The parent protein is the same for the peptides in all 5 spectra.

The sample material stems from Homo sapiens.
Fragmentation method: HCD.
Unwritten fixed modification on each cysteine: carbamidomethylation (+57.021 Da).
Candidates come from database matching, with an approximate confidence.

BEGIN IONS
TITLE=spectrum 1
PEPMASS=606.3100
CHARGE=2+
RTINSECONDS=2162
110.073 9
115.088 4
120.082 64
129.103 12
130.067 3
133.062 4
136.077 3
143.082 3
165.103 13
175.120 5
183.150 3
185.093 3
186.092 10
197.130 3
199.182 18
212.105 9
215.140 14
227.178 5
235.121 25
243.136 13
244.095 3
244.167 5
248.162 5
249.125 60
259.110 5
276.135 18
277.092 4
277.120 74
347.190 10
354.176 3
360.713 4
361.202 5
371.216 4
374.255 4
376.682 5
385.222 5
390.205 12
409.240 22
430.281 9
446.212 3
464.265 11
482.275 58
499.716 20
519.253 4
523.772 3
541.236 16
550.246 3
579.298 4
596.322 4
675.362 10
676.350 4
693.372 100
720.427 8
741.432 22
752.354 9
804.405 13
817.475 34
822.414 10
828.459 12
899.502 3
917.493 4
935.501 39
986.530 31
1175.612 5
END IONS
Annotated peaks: 110.073 = imm(H), 120.082 = imm(F), 129.103 = y1-H2O, 212.105 = internal-PN, 215.140 = internal-Q[Deamidated]L-CO, 235.121 = internal-PH, 243.136 = internal-Q[Deamidated]L, 248.162 = y2, 249.125 = a2, 259.110 = b2-H2O, 277.120 = b2, 347.190 = y6++, 385.222 = y3, 390.205 = b3, 464.265 = y4-H2O, 482.275 = y4, 519.253 = b4, 523.772 = y9-H2O++, 579.298 = y5-NH3, 596.322 = y5, 675.362 = y6-H2O, 676.350 = y6-NH3, 693.372 = y6, 804.405 = y7-H2O, 822.414 = y7, 917.493 = y8-H2O, 935.501 = y8
Proposed peptide: FQ[Deamidated]LEPNPHTK 0.99

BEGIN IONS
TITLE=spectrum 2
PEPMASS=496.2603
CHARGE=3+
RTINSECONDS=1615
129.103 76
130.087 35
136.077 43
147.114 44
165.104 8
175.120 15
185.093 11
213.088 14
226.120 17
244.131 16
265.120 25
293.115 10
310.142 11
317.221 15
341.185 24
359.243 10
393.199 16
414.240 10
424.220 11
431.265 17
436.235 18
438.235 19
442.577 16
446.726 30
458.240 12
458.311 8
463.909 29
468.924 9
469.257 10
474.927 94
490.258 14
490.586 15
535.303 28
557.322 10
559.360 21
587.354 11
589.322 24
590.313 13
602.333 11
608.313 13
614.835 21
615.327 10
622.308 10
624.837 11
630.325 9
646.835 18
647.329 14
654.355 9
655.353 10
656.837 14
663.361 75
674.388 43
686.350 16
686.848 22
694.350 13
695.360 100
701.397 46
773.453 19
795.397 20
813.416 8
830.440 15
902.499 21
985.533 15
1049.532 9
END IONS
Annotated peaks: 129.103 = y1-H2O, 130.087 = y1-NH3, 147.114 = y1, 310.142 = b3, 317.221 = y3, 341.185 = internal-PDK, 414.240 = y4-NH3, 431.265 = y4, 438.235 = b4, 463.909 = y12+++, 474.927 = prec-CH4SO+++, 490.258 = prec-H2O+++, 490.586 = prec-NH3+++, 557.322 = y10-CH4SO++, 559.360 = y5, 589.322 = y10++, 614.835 = y11-CH4SO++, 646.835 = y11++, 663.361 = y12-CH4SO++, 674.388 = y6, 686.350 = y12-H2O++, 686.848 = y12-NH3++, 695.360 = y12++, 773.453 = y7, 902.499 = y8, 985.533 = y9-CH4SO, 1049.532 = y9
Proposed peptide: PPDKM[Oxidation]EVDKNGLK 0.99

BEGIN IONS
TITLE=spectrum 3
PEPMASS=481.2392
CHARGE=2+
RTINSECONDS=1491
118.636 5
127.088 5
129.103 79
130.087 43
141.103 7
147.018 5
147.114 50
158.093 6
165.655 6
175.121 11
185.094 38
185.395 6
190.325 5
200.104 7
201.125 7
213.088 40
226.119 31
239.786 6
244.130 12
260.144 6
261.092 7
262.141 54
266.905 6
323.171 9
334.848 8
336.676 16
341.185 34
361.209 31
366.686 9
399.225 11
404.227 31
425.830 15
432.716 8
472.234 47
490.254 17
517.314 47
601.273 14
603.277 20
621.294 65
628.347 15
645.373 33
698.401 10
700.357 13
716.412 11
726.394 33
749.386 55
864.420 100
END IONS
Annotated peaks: 129.103 = y1-H2O, 130.087 = y1-NH3, 147.114 = y1, 185.094 = a2, 213.088 = b2, 244.130 = y2-H2O, 260.144 = internal-KM, 261.092 = internal-ME, 262.141 = y2, 323.171 = b3-H2O, 341.185 = b3, 361.209 = y3, 366.686 = y6-NH3++, 432.716 = y7++, 472.234 = prec-H2O++, 490.254 = y4, 601.273 = b5, 603.277 = y5-H2O, 621.294 = y5, 749.386 = y6, 864.420 = y7
Proposed peptide: PDKMEVDK 0.99

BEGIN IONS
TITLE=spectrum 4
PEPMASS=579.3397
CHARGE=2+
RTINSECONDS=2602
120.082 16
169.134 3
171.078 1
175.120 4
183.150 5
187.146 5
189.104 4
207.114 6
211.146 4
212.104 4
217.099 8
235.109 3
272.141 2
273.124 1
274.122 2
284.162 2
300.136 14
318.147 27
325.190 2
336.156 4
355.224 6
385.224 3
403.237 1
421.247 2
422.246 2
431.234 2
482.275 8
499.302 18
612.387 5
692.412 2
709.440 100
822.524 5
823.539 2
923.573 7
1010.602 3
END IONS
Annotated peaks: 120.082 = imm(F), 175.120 = y1, 183.150 = internal-LP-CO, 207.114 = a2, 211.146 = internal-LP, 212.104 = internal-PN, 217.099 = b2-H2O, 235.109 = b2, 318.147 = b3-H2O, 325.190 = internal-LPN, 336.156 = b3, 355.224 = y6++, 385.224 = y3-NH3, 422.246 = internal-PLPN, 431.234 = b4-H2O, 482.275 = y4-NH3, 499.302 = y4, 612.387 = y5, 692.412 = y6-NH3, 709.440 = y6, 822.524 = y7, 923.573 = y8, 1010.602 = y9
Proposed peptide: FSTLPLPNLR 0.99

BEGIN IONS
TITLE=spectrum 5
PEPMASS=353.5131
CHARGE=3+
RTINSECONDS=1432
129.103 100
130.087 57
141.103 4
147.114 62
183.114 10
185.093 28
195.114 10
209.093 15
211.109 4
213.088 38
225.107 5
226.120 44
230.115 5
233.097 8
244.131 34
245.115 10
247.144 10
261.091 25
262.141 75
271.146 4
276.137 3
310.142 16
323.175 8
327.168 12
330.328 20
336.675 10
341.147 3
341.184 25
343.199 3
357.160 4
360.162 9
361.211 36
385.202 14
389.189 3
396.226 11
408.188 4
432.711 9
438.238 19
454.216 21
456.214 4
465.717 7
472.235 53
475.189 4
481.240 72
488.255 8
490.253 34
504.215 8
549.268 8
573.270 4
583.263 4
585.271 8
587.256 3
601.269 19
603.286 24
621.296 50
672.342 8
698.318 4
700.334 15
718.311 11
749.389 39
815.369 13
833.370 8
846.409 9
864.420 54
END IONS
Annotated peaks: 129.103 = y1-H2O, 130.087 = y1-NH3, 147.114 = y1, 185.093 = internal-PD-CO, 195.114 = b2, 211.109 = b4-NH3++, 213.088 = internal-PD, 233.097 = internal-ME-CO, 244.131 = y2-H2O, 245.115 = y2-NH3, 261.091 = internal-ME, 262.141 = y2, 276.137 = b5-H2O++, 310.142 = b3, 341.184 = internal-PDK, 343.199 = y3-H2O, 360.162 = internal-MEV, 361.211 = y3, 389.189 = internal-KME, 432.711 = y7++, 438.238 = b4, 475.189 = internal-MEVD, 481.240 = y8++, 488.255 = internal-KMEV, 490.253 = y4, 504.215 = internal-DKME, 601.269 = internal-PDKME, 603.286 = y5-H2O, 621.296 = y5, 698.318 = b6, 700.334 = internal-PDKMEV, 749.389 = y6, 846.409 = y7-H2O, 864.420 = y7
Proposed peptide: PPDKMEVDK 0.99

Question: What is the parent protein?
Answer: Receptor tyrosine-protein kinase erbB-3 (ERBB3, P21860).

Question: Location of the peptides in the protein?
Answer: FSTLPLPNLR (94-103), FQLEPNPHTK (270-279), PPDKMEVDK (306-314), PPDKMEVDKNGLK (306-318), PDKMEVDK (307-314).

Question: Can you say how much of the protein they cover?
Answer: 33 of its 1342 residues (2%).